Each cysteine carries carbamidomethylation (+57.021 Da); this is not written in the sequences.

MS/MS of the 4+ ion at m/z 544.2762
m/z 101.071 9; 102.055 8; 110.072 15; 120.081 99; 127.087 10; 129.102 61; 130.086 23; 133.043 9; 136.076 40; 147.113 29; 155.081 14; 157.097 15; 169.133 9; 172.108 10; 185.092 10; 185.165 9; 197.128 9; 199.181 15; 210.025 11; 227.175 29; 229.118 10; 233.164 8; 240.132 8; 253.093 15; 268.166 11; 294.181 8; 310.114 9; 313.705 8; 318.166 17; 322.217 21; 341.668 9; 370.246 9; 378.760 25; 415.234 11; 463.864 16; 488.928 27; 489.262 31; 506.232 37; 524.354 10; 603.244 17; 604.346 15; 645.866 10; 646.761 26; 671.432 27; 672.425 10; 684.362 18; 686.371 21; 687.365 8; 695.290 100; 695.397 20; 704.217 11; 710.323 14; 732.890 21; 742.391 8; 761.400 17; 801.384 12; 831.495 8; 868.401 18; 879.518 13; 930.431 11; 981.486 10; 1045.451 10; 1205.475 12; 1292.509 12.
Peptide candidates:
1. DHGPVFGPCSQLPRHTLQK (prob. 99%)
PTMs: only the fixed ones
Chemical formula: C95H148N30O27S
Calculated monoisotopic mass: 2173.0851 Da
Explained intensity: 40%
Bond coverage: 9 of 18
Observed mass: 2173.076 Da
Order not fixed by the main ion series: D1-H2, P4-V5, S10-L12, P13-Q18
Peak assignments: 147.113 is y1, 879.518 is y7, 604.346 is y10 2+, 684.362 is y11 2+, 732.890 is y12 2+, 488.928 is y12 3+, 761.400 is y13 2+, 253.093 is b2, 310.114 is b3, 506.232 is b5, 710.323 is b7, 129.102 is y1-H2O, 130.086 is y1-NH3, 370.246 is y3-H2O, 101.071 is immonium Q, 110.072 is immonium H, 120.081 is immonium F, 133.043 is immonium C(cam), 489.262 is y12 3+ isotope

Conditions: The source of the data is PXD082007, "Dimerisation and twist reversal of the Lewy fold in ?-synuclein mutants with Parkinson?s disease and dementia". The sample analysed here came from Homo sapiens. Conditions of this sample: material: brain; extract: sarkosyl-insoluble fraction; clinical group: Parkinson's disease; method: label-free LC-MS/MS, Q Exactive Plus. Protease used: trypsin. Fragmentation type: HCD.